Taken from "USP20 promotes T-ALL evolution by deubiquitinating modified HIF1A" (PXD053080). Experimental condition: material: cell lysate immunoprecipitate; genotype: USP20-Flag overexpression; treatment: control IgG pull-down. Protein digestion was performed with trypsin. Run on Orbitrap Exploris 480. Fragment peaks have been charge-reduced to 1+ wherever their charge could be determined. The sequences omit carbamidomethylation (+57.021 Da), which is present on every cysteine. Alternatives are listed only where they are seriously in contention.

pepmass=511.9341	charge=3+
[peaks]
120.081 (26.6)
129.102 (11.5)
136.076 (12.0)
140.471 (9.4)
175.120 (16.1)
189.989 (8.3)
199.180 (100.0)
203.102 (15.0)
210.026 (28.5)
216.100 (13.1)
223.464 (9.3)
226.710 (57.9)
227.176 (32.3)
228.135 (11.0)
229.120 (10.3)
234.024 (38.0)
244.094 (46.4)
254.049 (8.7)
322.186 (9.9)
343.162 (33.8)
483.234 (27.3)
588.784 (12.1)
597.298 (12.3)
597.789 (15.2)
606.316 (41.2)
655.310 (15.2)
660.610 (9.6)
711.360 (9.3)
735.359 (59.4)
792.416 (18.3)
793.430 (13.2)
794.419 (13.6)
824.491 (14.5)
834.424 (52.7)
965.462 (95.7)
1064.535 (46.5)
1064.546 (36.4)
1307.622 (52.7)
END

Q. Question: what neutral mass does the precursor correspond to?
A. 1532.780 Da, i.e. (m/z − 1.00728) × 3.

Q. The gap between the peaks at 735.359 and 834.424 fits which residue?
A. The spacing of 99.065 matches valine (V), whose residue mass is 99.068.

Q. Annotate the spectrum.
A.
y1 +R 175.120
y2 +F 322.186
y4 +HF 606.316
y5 +E 735.359
y6 +V 834.424
y7 +M 965.462
y7 2+ 483.234
y8 +V 1064.535
y9 2+ +E 597.298
y10 +N 1307.622
b2 +LL 227.176
y9-NH3 2+ 588.784
a2 199.180
int(NE-CO) 216.100
int(LN) 228.135
int(EV) 229.120
int(NE) 244.094
int(NEV) 343.162
F immonium 120.081

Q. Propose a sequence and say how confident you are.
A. LLNEVMVEHFFR (confident, 99%)

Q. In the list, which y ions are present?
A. y1, y2, y4, y5, y6, y7, y8, y9 and y10.

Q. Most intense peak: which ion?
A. m/z 199.180 corresponds to a2, i.e. the first 2 residues (LL), charge 1+, minus CO.